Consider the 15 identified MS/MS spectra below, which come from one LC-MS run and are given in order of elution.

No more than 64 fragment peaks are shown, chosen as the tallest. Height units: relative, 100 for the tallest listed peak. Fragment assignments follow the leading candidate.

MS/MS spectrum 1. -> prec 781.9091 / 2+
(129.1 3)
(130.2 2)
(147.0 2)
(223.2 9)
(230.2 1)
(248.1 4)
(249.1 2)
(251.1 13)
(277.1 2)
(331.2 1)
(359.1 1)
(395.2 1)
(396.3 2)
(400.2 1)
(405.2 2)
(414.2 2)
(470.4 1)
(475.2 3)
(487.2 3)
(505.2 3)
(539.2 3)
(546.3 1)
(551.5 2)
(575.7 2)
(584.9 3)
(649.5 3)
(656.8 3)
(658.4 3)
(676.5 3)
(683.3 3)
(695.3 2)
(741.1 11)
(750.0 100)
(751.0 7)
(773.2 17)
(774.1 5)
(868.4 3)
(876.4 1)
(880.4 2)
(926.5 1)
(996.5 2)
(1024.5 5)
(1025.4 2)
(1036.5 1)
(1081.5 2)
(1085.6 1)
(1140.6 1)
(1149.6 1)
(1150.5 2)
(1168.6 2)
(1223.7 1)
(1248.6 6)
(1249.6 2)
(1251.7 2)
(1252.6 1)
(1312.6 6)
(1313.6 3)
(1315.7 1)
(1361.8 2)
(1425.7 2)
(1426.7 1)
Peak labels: 147.0 y1 | 248.1 y2 | 539.2 y5 | 695.3 y7 | 880.4 y10 | 1312.6 y13 | 656.8 y13^2+ | 251.1 b2 | 414.2 b3 | 683.3 b5 | 868.4 b8 | 1024.5 b10 | 1081.5 b11 | 1168.6 b12 | 584.9 b12^2+ | 658.4 b13^2+ | 129.1 y1-H2O | 396.3 b3-H2O | 1150.5 b12-H2O | 223.2 a2 | 996.5 a10 | 773.2 prec-H2O^2+ | 1025.4 b10 iso1 | 1313.6 y13 iso1
Candidates:
  HLYLRGGAGVGSM(+15.99)TK (99%)
Modified residues: oxidation on M13; Calculated mass: 1561.8035 Da; Matched intensity: 35%; Bonds covered: 9 of 14; Order taken from the database: H1-L2, L4-R5, G6-A8, G9-V10

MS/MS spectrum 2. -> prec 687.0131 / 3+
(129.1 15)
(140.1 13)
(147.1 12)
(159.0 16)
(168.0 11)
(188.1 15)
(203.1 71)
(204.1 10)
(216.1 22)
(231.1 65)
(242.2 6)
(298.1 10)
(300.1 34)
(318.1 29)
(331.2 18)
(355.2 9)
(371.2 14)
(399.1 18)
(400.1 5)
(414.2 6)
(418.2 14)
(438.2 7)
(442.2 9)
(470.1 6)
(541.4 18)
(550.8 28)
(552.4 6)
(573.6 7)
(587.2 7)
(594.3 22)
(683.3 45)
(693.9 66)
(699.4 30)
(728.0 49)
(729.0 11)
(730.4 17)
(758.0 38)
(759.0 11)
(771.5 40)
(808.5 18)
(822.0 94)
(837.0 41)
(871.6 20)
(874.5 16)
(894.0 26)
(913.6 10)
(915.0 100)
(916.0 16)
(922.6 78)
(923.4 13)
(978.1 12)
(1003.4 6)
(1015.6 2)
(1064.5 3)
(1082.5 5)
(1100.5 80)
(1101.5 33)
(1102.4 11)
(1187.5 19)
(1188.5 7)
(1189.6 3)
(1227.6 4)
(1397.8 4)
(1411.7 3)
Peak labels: 147.1 y1 | 331.2 y3 | 418.2 y4 | 730.4 y7 | 874.5 y9 | 1003.4 y10 | 1100.5 y11 | 550.8 y11^2+ | 1187.5 y12 | 594.3 y12^2+ | 1397.8 y14 | 699.4 y14^2+ | 728.0 y15^2+ | 771.5 y16^2+ | 822.0 y17^2+ | 871.6 y18^2+ | 915.0 y19^2+ | 231.1 b2 | 318.1 b3 | 913.6 b19^2+ | 129.1 y1-H2O | 216.1 y2-H2O | 1082.5 y11-H2O | 300.1 b3-H2O | 399.1 b4-H2O | 587.2 b6-H2O | 203.1 a2 | 400.1 b4-H2O iso1 | 1101.5 y11 iso1 | 1188.5 y12 iso1
Candidates:
  TESVTSGPLSPEGSPSKSPSK (99%)
Modified residues: none; Calculated mass: 2058.0117 Da; Matched intensity: 61%; Bonds covered: 15 of 20; Order taken from the database: T1-E2, P8-L9, G13-S14, P15-K17

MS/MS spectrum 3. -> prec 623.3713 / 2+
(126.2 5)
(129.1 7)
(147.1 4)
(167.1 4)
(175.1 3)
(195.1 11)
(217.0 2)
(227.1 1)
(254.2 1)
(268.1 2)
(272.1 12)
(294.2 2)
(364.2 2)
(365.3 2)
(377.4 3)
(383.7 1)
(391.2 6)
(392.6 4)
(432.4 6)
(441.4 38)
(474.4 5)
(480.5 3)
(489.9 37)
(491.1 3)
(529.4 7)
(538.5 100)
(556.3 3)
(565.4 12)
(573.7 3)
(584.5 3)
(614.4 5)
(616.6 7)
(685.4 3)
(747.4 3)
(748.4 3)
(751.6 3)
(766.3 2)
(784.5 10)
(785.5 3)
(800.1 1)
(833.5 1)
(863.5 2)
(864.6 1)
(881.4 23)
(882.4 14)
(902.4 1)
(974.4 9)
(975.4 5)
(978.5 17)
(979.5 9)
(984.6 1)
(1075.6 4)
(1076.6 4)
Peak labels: 147.1 y1 | 294.2 y2 | 391.2 y3 | 784.5 y7 | 392.6 y7^2+ | 881.4 y8 | 441.4 y8^2+ | 978.5 y9 | 489.9 y9^2+ | 1075.6 y10 | 538.5 y10^2+ | 573.7 y11^2+ | 268.1 b3 | 365.3 b4 | 129.1 y1-H2O | 863.5 y8-H2O | 614.4 prec-H2O^2+ | 785.5 y7 iso1 | 882.4 y8 iso1 | 979.5 y9 iso1
Candidates:
  VAPPPPAPKPFK (99%)
Modified residues: none; Calculated mass: 1244.7281 Da; Matched intensity: 69%; Bonds covered: 8 of 11; Order taken from the database: P6-K9

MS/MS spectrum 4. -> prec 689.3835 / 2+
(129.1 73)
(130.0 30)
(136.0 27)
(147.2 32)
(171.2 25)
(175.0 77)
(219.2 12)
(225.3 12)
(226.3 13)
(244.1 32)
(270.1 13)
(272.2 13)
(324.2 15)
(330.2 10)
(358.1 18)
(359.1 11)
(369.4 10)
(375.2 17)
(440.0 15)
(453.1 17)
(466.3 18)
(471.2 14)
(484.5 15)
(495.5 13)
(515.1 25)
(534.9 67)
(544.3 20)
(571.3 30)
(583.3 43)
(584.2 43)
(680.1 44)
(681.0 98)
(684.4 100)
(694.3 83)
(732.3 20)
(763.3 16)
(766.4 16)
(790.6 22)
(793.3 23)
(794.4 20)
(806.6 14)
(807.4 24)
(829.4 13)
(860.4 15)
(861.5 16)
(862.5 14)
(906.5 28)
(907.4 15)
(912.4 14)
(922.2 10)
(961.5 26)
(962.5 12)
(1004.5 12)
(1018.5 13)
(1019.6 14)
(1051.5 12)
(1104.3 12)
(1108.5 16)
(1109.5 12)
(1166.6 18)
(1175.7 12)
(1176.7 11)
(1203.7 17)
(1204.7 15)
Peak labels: 175.0 y1 | 375.2 y3 | 571.3 y5 | 684.4 y6 | 912.4 y8 | 534.9 y9^2+ | 694.3 b6 | 807.4 b7 | 1203.7 b11 | 1166.6 y10-NH3 | 583.3 y10-H2O^2+ | 680.1 prec-H2O^2+ | 1204.7 b11 iso1
Candidates:
  GHDRLDLPVTVR (99%)
Modified residues: none; Calculated mass: 1376.7524 Da; Matched intensity: 35%; Bonds covered: 6 of 11; Order taken from the database: G1-D3, L5-D6, P8-V9, T10-V11

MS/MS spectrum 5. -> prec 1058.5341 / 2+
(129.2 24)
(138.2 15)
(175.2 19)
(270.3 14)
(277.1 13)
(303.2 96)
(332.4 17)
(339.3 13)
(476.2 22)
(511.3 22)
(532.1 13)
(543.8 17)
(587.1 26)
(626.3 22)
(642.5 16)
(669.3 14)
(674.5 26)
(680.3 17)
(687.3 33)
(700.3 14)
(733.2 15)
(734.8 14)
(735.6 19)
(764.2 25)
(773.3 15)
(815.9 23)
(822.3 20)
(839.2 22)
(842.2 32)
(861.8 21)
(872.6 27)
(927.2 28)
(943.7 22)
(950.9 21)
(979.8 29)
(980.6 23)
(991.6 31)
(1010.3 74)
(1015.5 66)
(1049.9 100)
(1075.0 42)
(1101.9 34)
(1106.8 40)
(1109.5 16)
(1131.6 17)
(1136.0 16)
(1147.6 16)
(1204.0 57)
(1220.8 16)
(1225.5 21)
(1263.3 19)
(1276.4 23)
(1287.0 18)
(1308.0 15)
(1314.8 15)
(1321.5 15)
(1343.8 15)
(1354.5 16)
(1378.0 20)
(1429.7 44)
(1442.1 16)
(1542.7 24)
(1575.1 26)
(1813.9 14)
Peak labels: 175.2 y1 | 303.2 y2 | 674.5 y6 | 773.3 y7 | 1429.7 y14 | 1542.7 y15 | 950.9 y19^2+ | 687.3 b7 | 872.6 b9 | 943.7 b10 | 1343.8 b14 | 1813.9 b19 | 669.3 b7-H2O | 1049.9 prec-H2O^2+
Candidates:
  KSGETALGQAEEAAVGQADKR (90%)
Modified residues: none; Calculated mass: 2115.0556 Da; Matched intensity: 29%; Bonds covered: 9 of 20; Order taken from the database: K1-S2, G3-A6, G8-Q9, E11-A14, G16-D19

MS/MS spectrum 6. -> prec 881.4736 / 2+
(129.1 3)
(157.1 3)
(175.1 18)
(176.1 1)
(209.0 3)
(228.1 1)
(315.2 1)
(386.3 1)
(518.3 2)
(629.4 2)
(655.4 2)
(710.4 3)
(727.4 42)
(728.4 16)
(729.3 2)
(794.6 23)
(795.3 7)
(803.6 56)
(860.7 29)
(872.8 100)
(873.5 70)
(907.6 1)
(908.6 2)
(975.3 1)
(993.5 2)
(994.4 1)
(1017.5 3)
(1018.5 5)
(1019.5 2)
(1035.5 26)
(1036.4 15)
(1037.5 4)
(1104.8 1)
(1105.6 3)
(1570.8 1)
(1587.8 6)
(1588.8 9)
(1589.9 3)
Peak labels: 175.1 y1 | 1035.5 y8 | 803.6 y14^2+ | 228.1 b2 | 315.2 b3 | 727.4 b7 | 157.1 y1-H2O | 1017.5 y8-H2O | 1018.5 y8-NH3 | 1588.8 y14-NH3 | 710.4 b7-NH3 | 1570.8 b14-NH3 | 129.1 a1 | 794.6 b14^2+ or y14-H2O^2+ | 872.8 prec-H2O^2+ | 728.4 b7 iso1 | 1019.5 y8-NH3 iso1 | 1036.4 y8 iso1 | 1589.9 y14-NH3 iso1
Candidates:
  RASALIDRPAPYFER (90%)
Modified residues: none; Calculated mass: 1760.9322 Da; Matched intensity: 70%; Bonds covered: 5 of 14; Order taken from the database: A4-D7, R8-E14

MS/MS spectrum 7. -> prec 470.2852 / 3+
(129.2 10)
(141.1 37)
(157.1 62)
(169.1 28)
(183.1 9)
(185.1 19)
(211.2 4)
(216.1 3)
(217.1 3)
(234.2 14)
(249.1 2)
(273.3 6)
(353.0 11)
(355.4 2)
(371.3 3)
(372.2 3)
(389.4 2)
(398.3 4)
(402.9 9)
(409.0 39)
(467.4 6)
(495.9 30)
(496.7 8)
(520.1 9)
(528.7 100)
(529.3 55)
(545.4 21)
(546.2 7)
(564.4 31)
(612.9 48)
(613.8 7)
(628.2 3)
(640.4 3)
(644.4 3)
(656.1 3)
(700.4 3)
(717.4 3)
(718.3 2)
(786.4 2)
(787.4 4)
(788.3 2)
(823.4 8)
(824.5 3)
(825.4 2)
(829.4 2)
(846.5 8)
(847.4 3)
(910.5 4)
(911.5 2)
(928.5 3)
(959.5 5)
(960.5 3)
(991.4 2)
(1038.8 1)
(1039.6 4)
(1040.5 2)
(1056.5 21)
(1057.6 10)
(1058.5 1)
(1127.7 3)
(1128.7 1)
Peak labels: 545.4 y5 | 273.3 y5^2+ | 644.4 y6 | 1127.7 y10 | 564.4 y10^2+ | 612.9 y11^2+ | 409.0 y11^3+ | 185.1 b2 | 129.2 y1-H2O | 846.5 b8-H2O | 959.5 b9-H2O | 157.1 a2 | 546.2 y5 iso1 | 847.4 b8-H2O iso1 | 960.5 b9-H2O iso1 | 1128.7 y10 iso1
Candidates:
  SPPLEIKVLGDIK (90%)
Modified residues: none; Calculated mass: 1407.8337 Da; Matched intensity: 38%; Bonds covered: 4 of 12; Order taken from the database: S1-P2, L4-K7, L9-K13

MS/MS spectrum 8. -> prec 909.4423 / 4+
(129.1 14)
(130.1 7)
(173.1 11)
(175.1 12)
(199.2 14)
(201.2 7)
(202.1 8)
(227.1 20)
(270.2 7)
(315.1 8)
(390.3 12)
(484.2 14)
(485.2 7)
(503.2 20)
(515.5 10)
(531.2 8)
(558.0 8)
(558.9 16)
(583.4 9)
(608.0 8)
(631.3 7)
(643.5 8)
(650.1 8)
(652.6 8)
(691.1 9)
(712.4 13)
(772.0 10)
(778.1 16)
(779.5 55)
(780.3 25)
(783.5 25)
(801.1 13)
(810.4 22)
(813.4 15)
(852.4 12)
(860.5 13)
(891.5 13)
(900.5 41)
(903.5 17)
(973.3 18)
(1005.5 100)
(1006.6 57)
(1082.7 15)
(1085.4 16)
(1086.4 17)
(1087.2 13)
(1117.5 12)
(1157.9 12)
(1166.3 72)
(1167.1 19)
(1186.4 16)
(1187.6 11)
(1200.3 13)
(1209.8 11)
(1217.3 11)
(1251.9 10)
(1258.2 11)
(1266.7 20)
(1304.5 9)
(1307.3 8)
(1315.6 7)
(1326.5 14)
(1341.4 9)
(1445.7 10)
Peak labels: 484.2 y4 | 583.4 y5 | 779.5 y7 | 390.3 y7^2+ | 1005.5 y9 | 631.3 y11^2+ | 1445.7 y13 | 1117.5 y21^2+ | 1166.3 y22^2+ | 1209.8 y23^2+ | 1266.7 y24^2+ | 201.2 b2 | 531.2 b6 | 903.5 b10 | 1217.3 b13 | 1304.5 b14 | 652.6 b14^2+ | 1251.9 b26^2+ | 1315.6 b27^2+ | 129.1 y1-H2O | 891.5 y8-NH3 | 270.2 b3-H2O | 973.3 b11-NH3 | 1085.4 b12-H2O | 173.1 a2 or b4^2+ | 503.2 y9^2+ or a6 | 1086.4 b12-NH3 or b23-H2O^2+ | 780.3 y7 iso1 | 1006.6 y9 iso1
Candidates:
  LSSGADGNNSSLNSPASFSGHTTPSQQPEPVVHSLK (90%)
Modified residues: none; Calculated mass: 3633.7295 Da; Matched intensity: 56%; Bonds covered: 14 of 35; Order taken from the database: L1-S2, S3-D6, G7-S10, S11-L12, A16-T23, P24-S25, P28-E29, P30-V31, H33-K36

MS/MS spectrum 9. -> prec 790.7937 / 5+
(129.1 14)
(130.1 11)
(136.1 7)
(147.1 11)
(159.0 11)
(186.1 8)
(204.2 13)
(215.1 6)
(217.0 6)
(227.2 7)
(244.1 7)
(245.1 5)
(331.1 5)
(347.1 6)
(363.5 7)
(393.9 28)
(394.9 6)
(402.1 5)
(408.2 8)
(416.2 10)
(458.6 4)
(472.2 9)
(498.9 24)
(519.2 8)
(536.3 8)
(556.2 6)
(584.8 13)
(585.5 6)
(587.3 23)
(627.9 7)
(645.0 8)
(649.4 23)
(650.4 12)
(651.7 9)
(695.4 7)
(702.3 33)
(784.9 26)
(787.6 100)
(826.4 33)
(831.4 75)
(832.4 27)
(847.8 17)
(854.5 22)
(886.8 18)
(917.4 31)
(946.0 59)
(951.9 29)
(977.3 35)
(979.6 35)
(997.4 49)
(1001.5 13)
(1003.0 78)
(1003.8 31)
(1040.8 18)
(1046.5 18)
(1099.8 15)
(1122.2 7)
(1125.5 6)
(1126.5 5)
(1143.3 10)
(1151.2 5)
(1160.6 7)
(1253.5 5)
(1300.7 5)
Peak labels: 147.1 y1 | 204.2 y2 | 408.2 y4 | 536.3 y5 | 649.4 y6 | 393.9 y7^2+ | 498.9 y9^2+ | 1125.5 y10 | 1253.5 y11 | 1003.0 y26^3+ | 1040.8 y27^3+ | 1122.2 y29^3+ | 1160.6 y30^3+ | 244.1 b2 | 472.2 b4 | 587.3 b5 | 702.3 b6 | 831.4 b7 | 416.2 b7^2+ | 1001.5 b9 | 1099.8 b19^2+ | 1143.3 b20^2+ | 129.1 y1-H2O | 186.1 y2-H2O | 519.2 y5-NH3 | 227.2 b2-NH3 | 331.1 a3 | 946.0 y24^3+ or y16^2+ | 979.6 y9-NH3 or b25-H2O^3+ | 136.1 Y immonium | 650.4 y6 iso1 | 832.4 b7 iso1 | 1126.5 y10 iso1
Candidates:
  SRDLDDELGNSNLSRPQYHSHFQKEPLHLQGFGK (99%)
Modified residues: none; Calculated mass: 3948.9256 Da; Matched intensity: 53%; Bonds covered: 18 of 33; Order taken from the database: S1-R2, D3-L4, N10-H19, H21-Q23, P26-L27, G31-F32

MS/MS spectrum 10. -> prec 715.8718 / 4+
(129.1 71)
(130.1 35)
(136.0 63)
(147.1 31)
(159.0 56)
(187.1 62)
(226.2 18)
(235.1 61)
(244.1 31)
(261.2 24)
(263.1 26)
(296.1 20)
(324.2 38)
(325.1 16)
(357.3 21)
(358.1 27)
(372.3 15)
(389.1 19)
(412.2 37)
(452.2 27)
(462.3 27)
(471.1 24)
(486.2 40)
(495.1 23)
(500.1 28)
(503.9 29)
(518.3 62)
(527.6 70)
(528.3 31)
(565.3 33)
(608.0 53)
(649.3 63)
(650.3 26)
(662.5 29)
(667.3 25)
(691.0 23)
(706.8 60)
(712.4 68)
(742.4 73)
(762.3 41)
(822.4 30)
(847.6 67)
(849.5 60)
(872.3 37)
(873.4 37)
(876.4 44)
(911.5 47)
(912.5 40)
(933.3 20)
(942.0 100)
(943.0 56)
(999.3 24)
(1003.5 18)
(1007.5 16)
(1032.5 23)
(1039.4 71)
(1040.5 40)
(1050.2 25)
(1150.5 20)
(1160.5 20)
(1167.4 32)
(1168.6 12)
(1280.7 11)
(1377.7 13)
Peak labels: 147.1 y1 | 261.2 y2 | 389.1 y3 | 518.3 y4 | 649.3 y5 | 762.3 y6 | 876.4 y7 | 1039.4 y8 | 1167.4 y9 | 1280.7 y10 | 1377.7 y11 | 324.2 b2 | 452.2 b3 | 706.8 b12^2+ | 742.4 b13^2+ | 527.6 b14^3+ | 847.6 b15^2+ | 565.3 b15^3+ | 911.5 b16^2+ | 608.0 b16^3+ | 662.5 b17^3+ | 1050.2 b18^2+ | 129.1 y1-H2O | 1150.5 y9-NH3 | 296.1 a2 | 136.0 Y immonium | 159.0 W immonium | 650.3 y5 iso1 | 1040.5 y8 iso1 | 1168.6 y9 iso1
Candidates:
  HWKPPGQQKPEVAPIQYNIMEQNK (99%)
Modified residues: none; Calculated mass: 2859.4490 Da; Matched intensity: 52%; Bonds covered: 14 of 23; Order taken from the database: H1-W2, P4-V12

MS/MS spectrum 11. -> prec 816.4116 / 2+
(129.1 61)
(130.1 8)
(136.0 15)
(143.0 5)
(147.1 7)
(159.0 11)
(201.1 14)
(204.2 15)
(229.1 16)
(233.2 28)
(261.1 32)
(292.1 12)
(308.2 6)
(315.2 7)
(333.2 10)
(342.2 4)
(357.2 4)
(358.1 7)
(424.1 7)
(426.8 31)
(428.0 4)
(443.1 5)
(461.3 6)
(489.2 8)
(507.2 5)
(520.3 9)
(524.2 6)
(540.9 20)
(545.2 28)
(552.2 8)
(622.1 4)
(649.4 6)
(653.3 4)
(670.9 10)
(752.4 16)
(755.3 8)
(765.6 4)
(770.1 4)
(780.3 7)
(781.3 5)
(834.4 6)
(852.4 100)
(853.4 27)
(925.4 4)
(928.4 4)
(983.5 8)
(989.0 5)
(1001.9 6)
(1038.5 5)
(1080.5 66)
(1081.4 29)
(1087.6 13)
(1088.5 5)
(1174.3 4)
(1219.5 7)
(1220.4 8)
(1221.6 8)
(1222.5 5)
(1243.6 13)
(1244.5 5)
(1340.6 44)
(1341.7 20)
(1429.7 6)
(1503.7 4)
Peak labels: 147.1 y1 | 204.2 y2 | 333.2 y3 | 545.2 y5 | 755.3 y7 | 852.4 y8 | 426.8 y8^2+ | 983.5 y9 | 1080.5 y10 | 540.9 y10^2+ | 1243.6 y11 | 1340.6 y12 | 670.9 y12^2+ | 1503.7 y13 | 292.1 b2 | 552.2 b4 | 649.4 b5 | 780.3 b6 | 1087.6 b9 | 129.1 y1-H2O | 315.2 y3-H2O | 834.4 y8-H2O | 524.2 a4 | 752.4 a6 or y13^2+ | 136.0 Y immonium | 853.4 y8 iso1 | 1081.4 y10 iso1 | 1088.5 b9 iso1 | 1244.5 y11 iso1 | 1341.7 y12 iso1
Candidates:
  KYPYPMPPLPDEGK (99%)
Modified residues: none; Calculated mass: 1630.8065 Da; Matched intensity: 70%; Bonds covered: 11 of 13; Order taken from the database: P8-L9, P10-D11

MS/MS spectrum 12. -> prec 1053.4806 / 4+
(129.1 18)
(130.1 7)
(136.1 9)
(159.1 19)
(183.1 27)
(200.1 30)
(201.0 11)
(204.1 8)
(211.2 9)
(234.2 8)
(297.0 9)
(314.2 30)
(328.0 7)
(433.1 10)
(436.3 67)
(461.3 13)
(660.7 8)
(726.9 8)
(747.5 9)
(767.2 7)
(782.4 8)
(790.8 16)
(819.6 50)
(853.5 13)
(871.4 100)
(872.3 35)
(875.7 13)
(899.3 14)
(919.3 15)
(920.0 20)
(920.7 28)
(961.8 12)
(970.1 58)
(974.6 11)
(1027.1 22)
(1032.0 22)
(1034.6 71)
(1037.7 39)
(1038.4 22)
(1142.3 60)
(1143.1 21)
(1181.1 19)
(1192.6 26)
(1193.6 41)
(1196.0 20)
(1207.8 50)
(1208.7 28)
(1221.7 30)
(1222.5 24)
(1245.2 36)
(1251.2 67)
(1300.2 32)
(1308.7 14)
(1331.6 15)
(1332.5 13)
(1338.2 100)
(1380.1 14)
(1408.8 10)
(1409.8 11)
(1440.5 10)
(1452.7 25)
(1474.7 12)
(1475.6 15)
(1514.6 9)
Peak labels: 204.1 y2 | 871.4 y9 | 436.3 y9^2+ | 747.5 y14^2+ | 790.8 y15^2+ | 819.6 y16^2+ | 970.1 y19^2+ | 1034.6 y20^2+ | 1142.3 y22^2+ | 1207.8 y23^2+ | 1331.6 y25^2+ | 1380.1 y26^2+ | 920.7 y26^3+ | 1408.8 y27^2+ | 1251.2 y36^3+ | 1300.2 y37^3+ | 1338.2 y38^3+ | 200.1 b2 | 314.2 b3 | 461.3 b4 | 1308.7 b12 | 1452.7 b14 | 899.3 b17^2+ | 129.1 y1-H2O | 853.5 y9-H2O | 1475.6 y14-H2O | 183.1 b2-NH3 | 297.0 b3-NH3 | 433.1 a4 | 136.1 Y immonium | 872.3 y9 iso1
Candidates:
  AQNFSSGSREPFSGPTFMSQETSLGSSQYEDPRGAQSAGK (99%)
Modified residues: none; Calculated mass: 4209.8934 Da; Matched intensity: 64%; Bonds covered: 16 of 39; Order taken from the database: A1-Q2, S5-F12, T16-F17, S19-Q20, T22-L24, S27-D31, P32-A38, G39-K40

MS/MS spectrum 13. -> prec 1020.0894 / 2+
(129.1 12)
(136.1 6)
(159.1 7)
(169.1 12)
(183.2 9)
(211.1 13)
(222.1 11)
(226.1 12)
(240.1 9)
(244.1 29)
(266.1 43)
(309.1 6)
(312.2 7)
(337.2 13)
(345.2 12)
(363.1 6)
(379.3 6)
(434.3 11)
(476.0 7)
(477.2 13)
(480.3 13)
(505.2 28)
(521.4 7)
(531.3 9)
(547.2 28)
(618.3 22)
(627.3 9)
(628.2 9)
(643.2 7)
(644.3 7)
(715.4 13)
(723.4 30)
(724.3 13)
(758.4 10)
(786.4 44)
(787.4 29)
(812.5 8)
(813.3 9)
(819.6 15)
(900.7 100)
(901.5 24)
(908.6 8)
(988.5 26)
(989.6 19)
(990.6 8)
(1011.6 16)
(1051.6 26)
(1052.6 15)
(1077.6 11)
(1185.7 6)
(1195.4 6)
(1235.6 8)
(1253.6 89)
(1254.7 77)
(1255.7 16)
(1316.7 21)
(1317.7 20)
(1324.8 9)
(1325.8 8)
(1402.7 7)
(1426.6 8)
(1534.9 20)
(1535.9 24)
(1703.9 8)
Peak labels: 244.1 y2 | 345.2 y3 | 723.4 y7 | 988.5 y10 | 1253.6 y13 | 627.3 y13^2+ | 1324.8 y14 | 1534.9 y16 | 900.7 y19^2+ | 169.1 b2 | 240.1 b3 | 337.2 b4 | 434.3 b5 | 505.2 b6 | 715.4 b8 | 786.4 b9 | 1051.6 b12 | 1316.7 b15 | 129.1 y1-H2O | 226.1 y2-H2O | 521.4 y11-H2O^2+ | 1235.6 y13-H2O | 222.1 b3-H2O | 309.1 a4 | 477.2 a6 | 758.4 a9 | 724.3 y7 iso1 | 989.6 y10 iso1 | 1052.6 b12 iso1 | 1254.7 y13 iso1 | 1317.7 b15 iso1 | 1325.8 y14 iso1 | 1535.9 y16 iso1
Candidates:
  APAPPAPLAPPAPPAPPALTPK (99%)
Modified residues: none; Calculated mass: 2038.1615 Da; Matched intensity: 67%; Bonds covered: 11 of 21; Order taken from the database: A1-P2, P7-L8, P10-A12, P13-A15, P16-L19, P21-K22

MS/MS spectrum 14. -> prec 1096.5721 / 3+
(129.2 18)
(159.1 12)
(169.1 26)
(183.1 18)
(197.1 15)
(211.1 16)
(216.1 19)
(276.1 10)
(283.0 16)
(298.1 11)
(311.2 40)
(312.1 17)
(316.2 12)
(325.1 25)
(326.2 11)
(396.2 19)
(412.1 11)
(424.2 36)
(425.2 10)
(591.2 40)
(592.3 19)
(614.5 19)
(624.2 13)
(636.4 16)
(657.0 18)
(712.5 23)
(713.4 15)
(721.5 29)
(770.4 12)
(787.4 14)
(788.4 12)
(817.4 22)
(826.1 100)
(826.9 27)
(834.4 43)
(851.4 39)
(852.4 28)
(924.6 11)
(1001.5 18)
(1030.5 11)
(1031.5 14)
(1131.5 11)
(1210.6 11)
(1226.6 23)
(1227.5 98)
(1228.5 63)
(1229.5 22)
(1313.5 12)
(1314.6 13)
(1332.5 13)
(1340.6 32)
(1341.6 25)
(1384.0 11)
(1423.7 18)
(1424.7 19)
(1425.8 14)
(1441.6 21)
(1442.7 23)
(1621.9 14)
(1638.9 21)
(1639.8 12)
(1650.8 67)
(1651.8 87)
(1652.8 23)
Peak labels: 817.4 y8 | 1001.5 y10 | 1227.5 y12 | 614.5 y12^2+ | 1340.6 y13 | 1650.8 y17 | 826.1 y17^2+ | 216.1 b2 | 412.1 b4 | 851.4 b8 | 1313.5 b12 | 1441.6 b13 | 721.5 b13^2+ | 770.4 b14^2+ | 1031.5 b20^2+ | 624.2 b6-NH3 | 834.4 b8-NH3 | 1423.7 b13-H2O | 1424.7 b13-NH3 | 1228.5 y12 iso1 | 1341.6 y13 iso1 | 1425.8 b13-NH3 iso1 | 1442.7 b13 iso1
Candidates:
  QSPVKTPIPMSFQPVPGGVLPEALDTSHGTSI (90%)
Modified residues: none; Calculated mass: 3286.6908 Da; Matched intensity: 48%; Bonds covered: 11 of 31; Order taken from the database: Q1-S2, P3-V4, K5-I8, P9-F12, P16-V19, P21-E22, A23-L24, D25-I32

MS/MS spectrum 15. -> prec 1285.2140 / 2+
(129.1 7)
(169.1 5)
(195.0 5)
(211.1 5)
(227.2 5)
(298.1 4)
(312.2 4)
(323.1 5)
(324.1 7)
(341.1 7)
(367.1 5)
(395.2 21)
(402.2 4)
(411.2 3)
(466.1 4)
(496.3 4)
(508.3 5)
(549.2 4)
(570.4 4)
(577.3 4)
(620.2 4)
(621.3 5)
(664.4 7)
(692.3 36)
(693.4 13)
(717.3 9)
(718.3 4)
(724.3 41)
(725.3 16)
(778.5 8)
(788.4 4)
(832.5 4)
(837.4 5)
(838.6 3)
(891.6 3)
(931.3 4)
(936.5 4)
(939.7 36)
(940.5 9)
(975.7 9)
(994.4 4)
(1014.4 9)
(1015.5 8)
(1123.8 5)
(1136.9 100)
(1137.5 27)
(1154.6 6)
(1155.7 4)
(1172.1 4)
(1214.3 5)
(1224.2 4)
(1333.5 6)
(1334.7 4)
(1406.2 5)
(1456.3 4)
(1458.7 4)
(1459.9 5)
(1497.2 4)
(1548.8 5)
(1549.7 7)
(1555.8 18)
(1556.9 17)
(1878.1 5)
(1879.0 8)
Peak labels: 402.2 y4 | 570.4 y6 | 724.3 y8 | 837.4 y9 | 936.5 y10 | 1458.7 y15 | 1555.8 y16 | 778.5 y16^2+ | 1878.1 y20 | 939.7 y20^2+ | 1136.9 y24^2+ | 1172.1 y25^2+ | 227.2 b2 | 298.1 b3 | 395.2 b4 | 621.3 b6 | 692.3 b7 | 1014.4 b11 | 129.1 y1-H2O | 367.1 a4 | 664.4 a7 | 693.4 b7 iso1 | 725.3 y8 iso1 | 1556.9 y16 iso1
Candidates:
  LLAPPEAPGPAPPPAAWVIPGPATGPK (90%)
Modified residues: none; Calculated mass: 2568.4104 Da; Matched intensity: 62%; Bonds covered: 12 of 26; Order taken from the database: P5-E6, P8-A11, P13-W17, P20-G21, P22-A23, T24-K27

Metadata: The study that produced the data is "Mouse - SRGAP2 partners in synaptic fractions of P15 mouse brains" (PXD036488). Source species: Mus musculus. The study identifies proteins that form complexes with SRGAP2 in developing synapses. Sample details: strain: Swiss; material: brain synaptic membrane fraction; time: postnatal day 15; extract: co-immunoprecipitation, on-bead tryptic digest. The enzyme used for digestion was trypsin. The fragmentation method was HCD, and the measurements were made on Orbitrap Fusion. Fragment m/z values are accurate only to about 0.5.